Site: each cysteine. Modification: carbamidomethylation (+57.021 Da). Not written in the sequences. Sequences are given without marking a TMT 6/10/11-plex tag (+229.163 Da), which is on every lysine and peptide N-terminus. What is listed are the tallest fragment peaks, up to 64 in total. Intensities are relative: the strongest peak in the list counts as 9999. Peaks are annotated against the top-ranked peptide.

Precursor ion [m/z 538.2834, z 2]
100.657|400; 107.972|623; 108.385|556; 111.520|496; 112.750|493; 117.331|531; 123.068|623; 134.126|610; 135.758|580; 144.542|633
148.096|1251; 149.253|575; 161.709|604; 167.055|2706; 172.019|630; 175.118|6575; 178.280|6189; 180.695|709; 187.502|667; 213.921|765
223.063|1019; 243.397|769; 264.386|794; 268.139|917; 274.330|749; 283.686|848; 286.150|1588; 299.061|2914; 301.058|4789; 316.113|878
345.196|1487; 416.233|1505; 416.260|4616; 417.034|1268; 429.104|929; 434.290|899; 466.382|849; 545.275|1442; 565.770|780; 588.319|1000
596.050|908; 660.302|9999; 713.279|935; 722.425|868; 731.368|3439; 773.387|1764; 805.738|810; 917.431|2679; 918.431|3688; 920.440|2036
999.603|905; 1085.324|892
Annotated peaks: 175.118 [y1], 416.260 [y3], 731.368 [y6], 345.196 [b1], 416.233 [b2], 545.275 [b3], 660.302 [b4], 773.387 [b5], 286.150 [y2-NH3], 316.113 [internal-AED]
Candidates: {"DAEDLQR": 0.98}
Chemical formula: C41[13C]4H75N12[15N]O17
Calculated monoisotopic mass: 1074.5508 Da
Observed mass: 1074.552 Da

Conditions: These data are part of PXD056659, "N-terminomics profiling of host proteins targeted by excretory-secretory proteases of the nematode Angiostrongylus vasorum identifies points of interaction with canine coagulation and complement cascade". The study covers Canis lupus familiaris and Angiostrongylus vasorum. Conditions of this sample: material: serum; health: healthy; tmt channels: Angiostrongylus vasorum ESP-treated and PBS control, 5 dogs each; extract: post-polymer N-terminal peptides (TAILS). Proteolysis: trypsin. These are HCD spectra acquired on Orbitrap Fusion Lumos.